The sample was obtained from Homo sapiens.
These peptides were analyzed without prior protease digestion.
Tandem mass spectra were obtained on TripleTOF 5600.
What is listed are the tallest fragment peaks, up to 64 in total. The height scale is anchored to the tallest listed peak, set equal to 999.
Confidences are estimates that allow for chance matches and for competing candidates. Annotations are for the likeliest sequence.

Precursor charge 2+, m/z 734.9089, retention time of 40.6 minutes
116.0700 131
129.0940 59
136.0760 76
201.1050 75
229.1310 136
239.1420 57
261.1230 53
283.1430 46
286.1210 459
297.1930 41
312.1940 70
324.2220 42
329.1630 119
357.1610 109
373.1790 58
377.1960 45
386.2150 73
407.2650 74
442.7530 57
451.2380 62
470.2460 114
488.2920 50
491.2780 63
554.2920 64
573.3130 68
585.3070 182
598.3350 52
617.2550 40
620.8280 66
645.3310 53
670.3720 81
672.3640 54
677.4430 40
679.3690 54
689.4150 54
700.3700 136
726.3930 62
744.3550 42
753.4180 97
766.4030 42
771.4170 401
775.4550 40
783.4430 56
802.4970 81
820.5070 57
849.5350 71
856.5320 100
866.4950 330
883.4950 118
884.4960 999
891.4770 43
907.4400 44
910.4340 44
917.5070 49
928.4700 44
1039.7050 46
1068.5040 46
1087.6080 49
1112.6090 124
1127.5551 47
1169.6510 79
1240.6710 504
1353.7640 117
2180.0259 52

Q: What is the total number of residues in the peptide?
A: 14 residues.

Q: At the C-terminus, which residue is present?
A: P, that is, proline.

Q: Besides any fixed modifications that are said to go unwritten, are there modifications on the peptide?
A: Yes, record oxidation on M5.

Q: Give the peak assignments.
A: 116.0700 (y1 +P), 585.3070 (y6), 312.1940 (b3 +TPL), 700.3700 (b6 +LM(ox)Q), 771.4170 (b7 +A), 884.4960 (b8 +L), 1112.6090 (b10 +PM), 1169.6510 (b11 +G), 1240.6710 (b12 +A), 1353.7640 (b13 +L), 407.2650 (b4-H2O), 554.2920 (b5-H2O), 753.4180 (b7-H2O), 820.5070 (b8-CH4SO), 866.4950 (b8-H2O), 726.3930 (parent-NH3²⁺), 286.1210 (internal PMG), 357.1610 (internal PMGA), 470.2460 (internal PMGAL), 670.3720 (internal PLLM(ox)QA)

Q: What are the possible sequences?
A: {"TPLLM(ox)QALPMGALP": "99%"}

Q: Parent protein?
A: HLA class II histocompatibility antigen gamma chain (CD74, P04233), residues 111 to 124.

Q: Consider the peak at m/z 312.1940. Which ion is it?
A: The signal at m/z 312.1940 is annotated b3: the first 3 residues (TPL), charge 1+.

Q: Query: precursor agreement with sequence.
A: The theoretical m/z is 734.8987, which gives an error of +13.8 ppm.

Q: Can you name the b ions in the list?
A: b3, b6, b7, b8, b10, b11, b12 and b13.